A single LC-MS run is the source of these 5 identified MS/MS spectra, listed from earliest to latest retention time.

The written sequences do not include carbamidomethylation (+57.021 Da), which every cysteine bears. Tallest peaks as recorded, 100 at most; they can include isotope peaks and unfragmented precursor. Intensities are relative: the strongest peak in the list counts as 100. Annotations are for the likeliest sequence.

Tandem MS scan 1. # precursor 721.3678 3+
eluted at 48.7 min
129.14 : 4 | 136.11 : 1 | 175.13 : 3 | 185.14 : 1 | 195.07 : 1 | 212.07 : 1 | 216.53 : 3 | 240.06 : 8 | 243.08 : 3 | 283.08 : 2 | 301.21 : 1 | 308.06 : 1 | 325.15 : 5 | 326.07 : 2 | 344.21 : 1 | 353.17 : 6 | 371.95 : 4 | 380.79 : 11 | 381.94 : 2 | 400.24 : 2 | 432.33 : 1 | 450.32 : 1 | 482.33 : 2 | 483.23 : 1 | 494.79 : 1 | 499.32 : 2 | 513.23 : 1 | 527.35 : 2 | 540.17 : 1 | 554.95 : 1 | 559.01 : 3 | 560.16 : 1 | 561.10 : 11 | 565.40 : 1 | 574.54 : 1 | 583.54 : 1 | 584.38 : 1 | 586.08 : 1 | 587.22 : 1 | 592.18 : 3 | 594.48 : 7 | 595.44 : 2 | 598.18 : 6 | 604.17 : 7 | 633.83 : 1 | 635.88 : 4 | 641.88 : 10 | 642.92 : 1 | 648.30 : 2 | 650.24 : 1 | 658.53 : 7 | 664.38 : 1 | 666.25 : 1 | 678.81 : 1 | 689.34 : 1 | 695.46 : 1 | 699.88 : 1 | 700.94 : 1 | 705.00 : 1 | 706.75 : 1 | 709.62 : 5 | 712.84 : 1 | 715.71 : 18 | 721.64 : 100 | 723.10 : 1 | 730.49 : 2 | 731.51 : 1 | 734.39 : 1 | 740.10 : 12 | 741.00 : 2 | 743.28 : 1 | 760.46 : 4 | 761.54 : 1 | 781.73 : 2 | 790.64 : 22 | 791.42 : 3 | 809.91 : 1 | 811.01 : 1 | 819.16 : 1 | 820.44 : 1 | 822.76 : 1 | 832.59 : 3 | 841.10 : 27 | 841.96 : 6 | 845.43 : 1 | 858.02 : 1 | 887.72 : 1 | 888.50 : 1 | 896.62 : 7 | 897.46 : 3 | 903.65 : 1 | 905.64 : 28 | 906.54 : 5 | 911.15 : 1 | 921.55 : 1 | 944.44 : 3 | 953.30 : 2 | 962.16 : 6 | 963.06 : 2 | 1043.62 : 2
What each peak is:
- y1, 175.13
- y3, 432.33
- y3++, 216.53
- y6, 760.46
- y6++, 380.79
- y9++, 559.01
- y10++, 594.48
- y11++, 658.53
- y12++, 740.10
- y13++, 790.64
- y14++, 841.10
- y15++, 905.64
- y15+++, 604.17
- y16++, 962.16
- y16+++, 641.88
- b2, 240.06
- b3, 353.17
- b4, 482.33
- y15-H2O++, 896.62
- a2, 212.07
- a3, 325.15
- y4 or y14+++, 561.10
- precursor-H2O+++, 715.71
- immonium Y, 136.11
- b4 M+1, 483.23
- y6 M+1, 761.54
Ranked matches:
1) [Gln->pyro-Glu]-QQIETTYKAQLDQAETRR (prob. 0.99)
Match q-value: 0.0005 | Precursor neutral mass: 2161.082 Da

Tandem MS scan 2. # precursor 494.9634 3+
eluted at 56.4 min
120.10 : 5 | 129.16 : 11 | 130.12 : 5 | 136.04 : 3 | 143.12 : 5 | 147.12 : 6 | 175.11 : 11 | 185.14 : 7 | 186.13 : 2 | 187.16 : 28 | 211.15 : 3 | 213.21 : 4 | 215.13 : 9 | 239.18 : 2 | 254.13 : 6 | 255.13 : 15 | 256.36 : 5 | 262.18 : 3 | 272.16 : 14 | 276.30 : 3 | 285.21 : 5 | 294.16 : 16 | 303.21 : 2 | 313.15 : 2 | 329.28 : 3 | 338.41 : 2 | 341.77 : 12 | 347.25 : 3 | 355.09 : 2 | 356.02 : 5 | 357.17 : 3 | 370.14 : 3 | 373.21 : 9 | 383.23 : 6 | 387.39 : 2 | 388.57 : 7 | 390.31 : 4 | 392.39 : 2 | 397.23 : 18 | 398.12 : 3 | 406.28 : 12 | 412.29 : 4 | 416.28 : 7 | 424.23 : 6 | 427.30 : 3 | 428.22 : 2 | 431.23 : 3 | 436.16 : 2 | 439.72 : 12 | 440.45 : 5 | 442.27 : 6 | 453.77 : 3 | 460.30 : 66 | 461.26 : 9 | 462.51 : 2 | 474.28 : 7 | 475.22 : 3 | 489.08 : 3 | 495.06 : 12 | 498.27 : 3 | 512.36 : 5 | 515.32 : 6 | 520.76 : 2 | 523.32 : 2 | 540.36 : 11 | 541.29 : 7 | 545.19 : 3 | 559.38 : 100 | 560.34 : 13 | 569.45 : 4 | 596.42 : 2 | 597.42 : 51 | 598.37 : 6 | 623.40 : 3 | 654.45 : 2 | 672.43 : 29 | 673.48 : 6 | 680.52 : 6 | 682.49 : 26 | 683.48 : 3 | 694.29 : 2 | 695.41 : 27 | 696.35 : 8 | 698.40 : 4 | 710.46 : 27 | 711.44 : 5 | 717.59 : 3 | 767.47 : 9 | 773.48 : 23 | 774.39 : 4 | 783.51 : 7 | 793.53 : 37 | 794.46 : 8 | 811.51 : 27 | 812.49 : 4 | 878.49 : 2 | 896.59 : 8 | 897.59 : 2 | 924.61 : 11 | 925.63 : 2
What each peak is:
- y1, 175.11
- y2, 272.16
- y3, 373.21
- y3++, 187.16
- y4, 460.30
- y5, 559.38
- y6, 672.43
- y7, 773.48
- b4, 427.30
- b5, 540.36
- b6, 597.42
- b7, 710.46
- b8, 811.51
- b8++, 406.28
- b9, 924.61
- y2-NH3, 255.13
- y4-H2O, 442.27
- y6-H2O, 654.45
- b2-NH3, 239.18
- b5-NH3, 523.32
- b8-H2O, 793.53
- b8-H2O++, 397.23
- y4 M+1, 461.26
- y5 M+1, 560.34
- b6 M+1, 598.37
- y6 M+1, 673.48
- b7 M+1, 711.44
- y7 M+1, 774.39
- b8 M+1, 812.49
- b9 M+1, 925.63
Ranked matches:
1) VRNGLGITIVSTPR (prob. 0.99)
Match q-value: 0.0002 | Precursor neutral mass: 1481.868 Da

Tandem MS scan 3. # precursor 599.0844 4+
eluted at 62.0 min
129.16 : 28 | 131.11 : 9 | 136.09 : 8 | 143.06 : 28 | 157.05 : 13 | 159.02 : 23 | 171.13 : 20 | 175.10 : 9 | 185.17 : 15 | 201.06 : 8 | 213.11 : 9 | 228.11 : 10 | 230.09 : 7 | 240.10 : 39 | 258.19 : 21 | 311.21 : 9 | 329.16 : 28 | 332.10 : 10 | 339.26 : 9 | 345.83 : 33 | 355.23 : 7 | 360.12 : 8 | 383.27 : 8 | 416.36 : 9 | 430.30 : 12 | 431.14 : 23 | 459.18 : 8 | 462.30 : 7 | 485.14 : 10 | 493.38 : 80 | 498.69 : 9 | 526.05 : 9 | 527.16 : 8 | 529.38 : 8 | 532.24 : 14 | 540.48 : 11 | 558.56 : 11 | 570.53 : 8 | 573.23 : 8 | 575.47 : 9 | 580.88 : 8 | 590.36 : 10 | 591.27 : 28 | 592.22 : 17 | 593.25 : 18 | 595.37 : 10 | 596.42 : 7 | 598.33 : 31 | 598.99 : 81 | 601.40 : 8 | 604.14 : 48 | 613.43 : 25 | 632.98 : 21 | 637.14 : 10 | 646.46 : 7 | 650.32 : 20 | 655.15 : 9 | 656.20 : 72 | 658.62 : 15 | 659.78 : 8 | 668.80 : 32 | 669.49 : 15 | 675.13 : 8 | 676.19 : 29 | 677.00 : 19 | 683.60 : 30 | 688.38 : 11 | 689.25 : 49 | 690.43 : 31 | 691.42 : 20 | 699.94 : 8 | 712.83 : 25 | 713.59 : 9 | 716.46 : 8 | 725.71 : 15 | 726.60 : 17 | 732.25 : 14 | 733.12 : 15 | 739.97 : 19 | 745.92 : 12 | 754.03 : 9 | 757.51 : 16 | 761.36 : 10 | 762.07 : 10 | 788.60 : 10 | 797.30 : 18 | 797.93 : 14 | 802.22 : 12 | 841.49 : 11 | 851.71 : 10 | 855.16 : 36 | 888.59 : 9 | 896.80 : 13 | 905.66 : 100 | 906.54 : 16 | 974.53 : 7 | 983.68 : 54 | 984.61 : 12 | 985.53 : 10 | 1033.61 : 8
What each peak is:
- y3, 416.36
- y4, 529.38
- y6, 757.51
- y11++, 632.98
- y12++, 683.60
- y15++, 855.16
- y16++, 905.66
- y16+++, 604.14
- y18++, 983.68
- y18+++, 656.20
- y19+++, 689.25
- b2, 159.02
- b3, 258.19
- b4, 329.16
- b6, 485.14
- b15++, 726.60
- y18-H2O++, 974.53
- b3-H2O, 240.10
- b4-H2O, 311.21
- a2, 131.11
- a3, 230.09
Ranked matches:
1) ASVAVGVTDDLTGKHNAVELLRK (prob. 0.99)
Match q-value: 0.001 | Precursor neutral mass: 2392.308 Da

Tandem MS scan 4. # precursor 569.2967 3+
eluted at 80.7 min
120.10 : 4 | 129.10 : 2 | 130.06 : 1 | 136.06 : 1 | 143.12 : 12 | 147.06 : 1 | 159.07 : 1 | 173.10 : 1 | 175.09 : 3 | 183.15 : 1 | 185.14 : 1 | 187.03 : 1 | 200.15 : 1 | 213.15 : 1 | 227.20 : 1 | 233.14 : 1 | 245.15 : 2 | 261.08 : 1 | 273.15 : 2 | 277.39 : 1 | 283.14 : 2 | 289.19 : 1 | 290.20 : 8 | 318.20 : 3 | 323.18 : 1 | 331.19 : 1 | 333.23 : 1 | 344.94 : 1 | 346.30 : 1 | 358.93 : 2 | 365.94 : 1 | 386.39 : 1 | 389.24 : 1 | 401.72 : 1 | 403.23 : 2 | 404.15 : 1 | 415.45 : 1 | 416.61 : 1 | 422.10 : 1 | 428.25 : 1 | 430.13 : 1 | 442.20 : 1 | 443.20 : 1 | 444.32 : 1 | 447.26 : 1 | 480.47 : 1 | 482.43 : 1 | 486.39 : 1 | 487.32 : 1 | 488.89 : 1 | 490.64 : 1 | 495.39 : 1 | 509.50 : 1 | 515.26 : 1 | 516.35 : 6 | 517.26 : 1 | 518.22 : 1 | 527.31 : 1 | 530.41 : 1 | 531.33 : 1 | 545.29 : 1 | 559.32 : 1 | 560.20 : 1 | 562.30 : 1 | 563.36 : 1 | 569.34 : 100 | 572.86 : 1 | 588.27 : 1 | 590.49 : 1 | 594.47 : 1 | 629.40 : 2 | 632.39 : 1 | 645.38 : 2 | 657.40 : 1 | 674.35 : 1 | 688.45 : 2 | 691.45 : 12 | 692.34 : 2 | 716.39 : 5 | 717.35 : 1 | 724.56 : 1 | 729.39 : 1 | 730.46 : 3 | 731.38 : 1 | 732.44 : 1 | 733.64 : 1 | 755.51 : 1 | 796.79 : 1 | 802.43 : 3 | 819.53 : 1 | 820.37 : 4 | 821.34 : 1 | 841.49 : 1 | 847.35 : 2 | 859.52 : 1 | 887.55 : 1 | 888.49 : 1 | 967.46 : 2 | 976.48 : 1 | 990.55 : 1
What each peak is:
- y1, 175.09
- y2, 290.20
- y3, 403.23
- y4, 516.35
- y5, 629.40
- y6, 730.46
- y7, 859.52
- y8, 990.55
- b4, 428.25
- b5, 588.27
- b6, 645.38
- b6++, 323.18
- b7, 716.39
- b7++, 358.93
- b8, 847.35
- b9, 976.48
- b9++, 488.89
- y2-NH3, 273.15
- b10-H2O++, 530.41
- a1, 129.10
- y4 M+1, 517.26
- b7 M+1, 717.35
- y6 M+1, 731.38
Ranked matches:
1) RTGICGAMETLLIDR (prob. 0.99)
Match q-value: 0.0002 | Precursor neutral mass: 1704.868 Da

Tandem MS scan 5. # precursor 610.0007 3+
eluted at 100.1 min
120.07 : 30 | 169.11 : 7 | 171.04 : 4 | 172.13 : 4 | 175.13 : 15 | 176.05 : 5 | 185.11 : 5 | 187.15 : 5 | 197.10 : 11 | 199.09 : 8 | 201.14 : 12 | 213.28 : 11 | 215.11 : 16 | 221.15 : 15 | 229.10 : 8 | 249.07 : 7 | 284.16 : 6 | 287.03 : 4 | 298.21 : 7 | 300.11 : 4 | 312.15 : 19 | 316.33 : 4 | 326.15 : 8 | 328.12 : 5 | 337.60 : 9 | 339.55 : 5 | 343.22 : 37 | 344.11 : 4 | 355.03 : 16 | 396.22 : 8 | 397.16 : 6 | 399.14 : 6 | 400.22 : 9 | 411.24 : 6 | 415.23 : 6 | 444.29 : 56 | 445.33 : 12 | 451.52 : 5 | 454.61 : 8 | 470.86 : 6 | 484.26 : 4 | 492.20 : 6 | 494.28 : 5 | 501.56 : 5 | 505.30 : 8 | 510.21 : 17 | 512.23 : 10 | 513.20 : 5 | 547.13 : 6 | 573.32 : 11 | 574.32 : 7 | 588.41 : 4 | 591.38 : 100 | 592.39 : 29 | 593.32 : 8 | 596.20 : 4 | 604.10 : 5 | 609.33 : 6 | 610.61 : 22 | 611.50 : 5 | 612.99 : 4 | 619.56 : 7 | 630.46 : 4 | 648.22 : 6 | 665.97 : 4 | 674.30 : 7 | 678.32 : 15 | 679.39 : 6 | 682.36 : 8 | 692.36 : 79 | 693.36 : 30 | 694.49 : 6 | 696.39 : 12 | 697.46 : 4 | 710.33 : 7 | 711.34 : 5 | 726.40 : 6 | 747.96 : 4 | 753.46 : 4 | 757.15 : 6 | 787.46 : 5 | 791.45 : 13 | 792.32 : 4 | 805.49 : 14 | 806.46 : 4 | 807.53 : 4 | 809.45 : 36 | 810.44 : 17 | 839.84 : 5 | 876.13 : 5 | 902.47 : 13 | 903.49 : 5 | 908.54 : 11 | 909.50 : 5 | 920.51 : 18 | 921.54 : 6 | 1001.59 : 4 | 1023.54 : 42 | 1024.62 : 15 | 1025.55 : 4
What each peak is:
- y1, 175.13
- y3, 343.22
- y4, 444.29
- y5, 591.38
- y6, 692.36
- y7, 805.49
- y8, 920.51
- b2, 197.10
- b3, 298.21
- b7, 696.39
- b8, 809.45
- b9, 908.54
- b10, 1023.54
- b10++, 512.23
- y2-NH3, 229.10
- y3-NH3, 326.15
- y5-H2O, 573.32
- y7-H2O, 787.46
- y8-H2O, 902.47
- b7-H2O, 678.32
- b8-H2O, 791.45
- b8-H2O++, 396.22
- a2, 169.11
- b5 or y9++, 510.21
- immonium F, 120.07
- y4 M+1, 445.33
- y5 M+1, 592.39
- b7-H2O M+1, 679.39
- y6 M+1, 693.36
- b7 M+1, 697.46
- b8-H2O M+1, 792.32
- y7 M+1, 806.46
- b8 M+1, 810.44
- b9 M+1, 909.50
- y8 M+1, 921.54
- b10 M+1, 1024.62
Ranked matches:
1) VPTPDVSLVDLTFTPAR (prob. 0.99)
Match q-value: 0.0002 | Precursor neutral mass: 1826.980 Da

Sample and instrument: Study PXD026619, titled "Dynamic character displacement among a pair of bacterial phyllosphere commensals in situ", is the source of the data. Organisms in this study: Rhizobium sp. Leaf68 and Sphingomonas sp. Leaf257. enzyme=trypsin. How were the spectra acquired? On Orbitrap Fusion, using HCD. Low-resolution MS/MS; allow 0.5 m/z on fragment masses.